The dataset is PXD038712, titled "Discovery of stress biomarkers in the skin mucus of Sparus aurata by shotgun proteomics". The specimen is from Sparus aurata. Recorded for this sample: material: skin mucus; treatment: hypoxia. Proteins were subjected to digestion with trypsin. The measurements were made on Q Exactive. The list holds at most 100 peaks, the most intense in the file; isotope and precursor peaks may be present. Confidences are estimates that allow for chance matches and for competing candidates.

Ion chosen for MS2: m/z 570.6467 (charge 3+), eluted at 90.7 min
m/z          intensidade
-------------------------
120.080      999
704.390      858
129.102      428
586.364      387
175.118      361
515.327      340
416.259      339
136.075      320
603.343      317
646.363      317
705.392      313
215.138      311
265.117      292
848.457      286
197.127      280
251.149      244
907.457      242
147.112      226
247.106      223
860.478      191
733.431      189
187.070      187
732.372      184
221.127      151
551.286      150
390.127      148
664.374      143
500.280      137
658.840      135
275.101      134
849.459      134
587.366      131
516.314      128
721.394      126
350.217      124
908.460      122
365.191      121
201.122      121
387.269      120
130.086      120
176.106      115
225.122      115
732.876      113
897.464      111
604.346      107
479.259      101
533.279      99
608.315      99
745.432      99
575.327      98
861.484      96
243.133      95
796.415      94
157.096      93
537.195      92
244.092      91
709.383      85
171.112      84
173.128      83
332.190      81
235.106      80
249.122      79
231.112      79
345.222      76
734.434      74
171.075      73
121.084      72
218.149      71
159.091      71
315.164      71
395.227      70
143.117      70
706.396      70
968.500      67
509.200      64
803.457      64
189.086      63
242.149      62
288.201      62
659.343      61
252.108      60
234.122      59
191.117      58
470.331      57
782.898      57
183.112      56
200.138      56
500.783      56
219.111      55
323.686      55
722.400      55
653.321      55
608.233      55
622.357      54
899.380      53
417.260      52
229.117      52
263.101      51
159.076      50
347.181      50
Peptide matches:
1. LHVSNLGEGVTSEVLR | high
PTMs: none
Formula: C73H124N22O25
Calculated monoisotopic mass: 1708.9108 Da
Share of listed intensity explained: 32%
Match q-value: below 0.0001
Stretches of unproven order: L1-H2, S4-N5
Identified fragments:
175.118  y1
244.092  GEG internal
251.149  b2
288.201  y2
315.164  SNL internal
323.686  b6-H2O²⁺
350.217  b3
387.269  y3
516.314  y4
533.279  b5-H2O
551.286  b5
603.343  y5
604.346  y5 isotope
646.363  b6-H2O
653.321  b13-H2O²⁺
664.374  b6
704.390  y6
705.392  y6 isotope
706.396  y6 2nd isotope
721.394  b7
722.400  b7 isotope
803.457  y7
860.478  y8
861.484  y8 isotope
907.457  b9
908.460  b9 isotope